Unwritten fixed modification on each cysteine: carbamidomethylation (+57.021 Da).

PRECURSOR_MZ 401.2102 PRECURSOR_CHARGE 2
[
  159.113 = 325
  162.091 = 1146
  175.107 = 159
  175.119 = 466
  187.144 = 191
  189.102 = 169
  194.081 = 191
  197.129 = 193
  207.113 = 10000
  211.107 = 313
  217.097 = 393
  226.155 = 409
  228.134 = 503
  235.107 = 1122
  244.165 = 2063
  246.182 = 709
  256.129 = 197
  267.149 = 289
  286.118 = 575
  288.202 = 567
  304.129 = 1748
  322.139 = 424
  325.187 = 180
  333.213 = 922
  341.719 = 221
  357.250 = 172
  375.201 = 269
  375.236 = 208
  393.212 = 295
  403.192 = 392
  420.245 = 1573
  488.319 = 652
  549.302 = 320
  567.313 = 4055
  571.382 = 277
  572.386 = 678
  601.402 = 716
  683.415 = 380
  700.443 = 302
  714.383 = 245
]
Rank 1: SFFSSVK (prob. 99%)
PTMs: none
Calculated monoisotopic mass: 800.4069 Da
Mass error: -1.3 ppm
Explained intensity: 63%
Neutral mass: 800.406 Da
Residues whose order the peaks leave open: V6-K7
Fragment matches:
| m/z | ion |
|---|---|
| 207.113 | a2 |
| 217.097 | b2-H2O |
| 235.107 | b2 |
| 246.182 | y2 |
| 304.129 | internal-FSS-H2O |
| 322.139 | internal-FSS |
| 333.213 | y3 |
| 420.245 | y4 |
| 549.302 | y5-H2O |
| 567.313 | y5 |
| 714.383 | y6 |

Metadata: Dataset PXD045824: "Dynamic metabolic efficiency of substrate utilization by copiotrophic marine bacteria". Organisms in this study: Alteromonas macleodii and Ruegeria pomeroyi DSS-3. Recorded for this sample: strain: DSS-3; material: cells; medium: acetate. Digestion enzyme: trypsin. The instrument was Orbitrap Fusion.